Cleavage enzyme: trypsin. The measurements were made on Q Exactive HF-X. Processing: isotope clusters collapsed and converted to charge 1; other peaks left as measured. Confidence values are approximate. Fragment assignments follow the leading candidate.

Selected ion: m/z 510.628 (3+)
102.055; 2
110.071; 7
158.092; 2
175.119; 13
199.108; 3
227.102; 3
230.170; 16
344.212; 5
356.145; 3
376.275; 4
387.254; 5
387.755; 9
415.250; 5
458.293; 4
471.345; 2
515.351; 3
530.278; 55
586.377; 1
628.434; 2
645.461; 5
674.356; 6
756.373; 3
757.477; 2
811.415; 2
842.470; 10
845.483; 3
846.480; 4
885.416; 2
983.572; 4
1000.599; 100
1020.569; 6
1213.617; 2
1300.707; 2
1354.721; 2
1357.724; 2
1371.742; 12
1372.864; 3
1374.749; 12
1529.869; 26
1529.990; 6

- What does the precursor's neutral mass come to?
  1528.862 Da [(m/z − 1.00728) × 3].

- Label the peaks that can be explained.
  1000.599 -> y6, 530.278 -> b3, 1529.869 -> prec, 230.170 -> cleaved tag, 175.119 -> y1, 387.755 -> y4(2+), 415.250 -> b2, 645.461 -> y3, 344.212 -> b1, 387.254 -> a2, 983.572 -> y6-NH3, 227.102 -> int PE, 756.373 -> b5, 356.145 -> int PEE, 515.351 -> y2-NH3, 199.108 -> int PE-CO, 885.416 -> b6, 102.055 -> imm(E), 628.434 -> y3-NH3, 158.092 -> y1-NH3, 757.477 -> y4-NH3

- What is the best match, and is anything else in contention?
  [+229.1629]-NADPEELK[+229.1629]R 99%

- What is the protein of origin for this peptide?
  Collagen alpha-1(VII) chain (COL7A1, Q02388), residues 177 to 185.

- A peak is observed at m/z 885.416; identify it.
  The peak at m/z 885.416 belongs to b6, i.e. the first 6 residues (NADPEE), charge 1+.